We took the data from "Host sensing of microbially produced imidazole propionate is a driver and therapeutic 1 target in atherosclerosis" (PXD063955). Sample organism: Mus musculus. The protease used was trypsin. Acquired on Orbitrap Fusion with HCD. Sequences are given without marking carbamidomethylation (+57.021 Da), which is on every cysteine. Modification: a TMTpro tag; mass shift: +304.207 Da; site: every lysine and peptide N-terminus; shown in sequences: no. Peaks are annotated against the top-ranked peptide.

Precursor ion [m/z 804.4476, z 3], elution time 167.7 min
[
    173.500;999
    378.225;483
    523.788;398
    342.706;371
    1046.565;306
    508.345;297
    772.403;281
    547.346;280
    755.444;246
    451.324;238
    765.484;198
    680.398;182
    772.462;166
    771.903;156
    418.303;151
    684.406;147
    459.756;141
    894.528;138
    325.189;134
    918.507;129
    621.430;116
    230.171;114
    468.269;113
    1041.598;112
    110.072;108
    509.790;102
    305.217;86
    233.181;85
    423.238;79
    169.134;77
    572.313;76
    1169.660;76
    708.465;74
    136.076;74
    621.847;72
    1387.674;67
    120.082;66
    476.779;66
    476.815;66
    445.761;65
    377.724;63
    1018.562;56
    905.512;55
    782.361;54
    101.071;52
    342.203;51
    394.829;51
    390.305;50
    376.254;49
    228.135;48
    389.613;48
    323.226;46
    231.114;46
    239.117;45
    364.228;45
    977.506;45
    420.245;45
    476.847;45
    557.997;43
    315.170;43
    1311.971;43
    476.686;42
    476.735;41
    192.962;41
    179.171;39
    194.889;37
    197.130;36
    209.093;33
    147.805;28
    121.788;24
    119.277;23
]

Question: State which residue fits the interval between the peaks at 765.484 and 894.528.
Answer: Subtraction gives 129.044, which matches the residue mass of glutamate (E) (129.043).

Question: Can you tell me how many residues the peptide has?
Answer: The peptide is 16 residues long.

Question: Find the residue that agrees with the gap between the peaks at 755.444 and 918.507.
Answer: The peaks are 163.063 apart, matching tyrosine (Y) with residue mass 163.063.

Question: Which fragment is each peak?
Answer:
* 451.324 = y1
* 508.345 = y2
* 621.430 = y3
* 708.465 = y4
* 765.484 = y5
* 894.528 = y6
* 1041.598 = y7
* 1169.660 = y8
* 418.303 = b1
* 547.346 = b2
* 684.406 = b3
* 342.706 = b3++
* 755.444 = b4
* 378.225 = b4++
* 918.507 = b5
* 459.756 = b5++
* 1046.565 = b6
* 523.788 = b6++
* 572.313 = b7++
* 621.847 = b8++
* 390.305 = a1
* 169.134 = int PV-CO
* 197.130 = int PV
* 228.135 = int VQ
* 315.170 = int GSLG
* 325.189 = int QPV
* 101.071 = immonium Q
* 110.072 = immonium H
* 120.082 = immonium F
* 136.076 = immonium Y
* 305.217 = intact tag

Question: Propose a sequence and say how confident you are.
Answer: LEHAYQPVQFEGSLGK [near certain, 99%]

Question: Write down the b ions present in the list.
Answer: b1, b2, b3, b4, b5, b6, b7 and b8.